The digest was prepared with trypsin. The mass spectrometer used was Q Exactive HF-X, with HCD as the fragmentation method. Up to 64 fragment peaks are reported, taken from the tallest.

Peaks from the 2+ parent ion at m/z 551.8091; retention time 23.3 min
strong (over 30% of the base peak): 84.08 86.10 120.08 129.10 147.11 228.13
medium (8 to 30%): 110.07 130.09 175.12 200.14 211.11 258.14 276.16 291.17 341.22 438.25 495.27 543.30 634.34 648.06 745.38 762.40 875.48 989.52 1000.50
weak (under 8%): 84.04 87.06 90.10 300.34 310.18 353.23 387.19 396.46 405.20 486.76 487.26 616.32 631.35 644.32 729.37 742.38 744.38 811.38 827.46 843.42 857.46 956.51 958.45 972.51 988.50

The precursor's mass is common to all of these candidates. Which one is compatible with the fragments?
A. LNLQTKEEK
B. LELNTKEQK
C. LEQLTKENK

The answer is A. Looking at matched b and y ions, we get 13 for A, 4 for B and 5 for C.

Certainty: 99%
Fragment assignments: 84.04 is immonium E-H2O, 84.08 is immonium K-NH3, 86.10 is immonium L/I, 87.06 is immonium N, 129.10 is y1-H2O, 130.09 is y1-NH3, 147.11 is y1, 200.14 is a2, 211.11 is b2-NH3, 228.13 is b2, 258.14 is y2-H2O, 276.16 is y2, 341.22 is b3, 387.19 is y3-H2O, 405.20 is y3, 438.25 is y7(2+), 486.76 is y8-NH3(2+), 487.26 is y8-NH3(2+) iso1, 495.27 is y8(2+), 543.30 is p-NH3(2+), 616.32 is y5-H2O, 634.34 is y5, 744.38 is y6-H2O, 745.38 is y6-NH3, 762.40 is y6, 827.46 is b7, 875.48 is y7, 956.51 is b8, 972.51 is y8-NH3, 989.52 is y8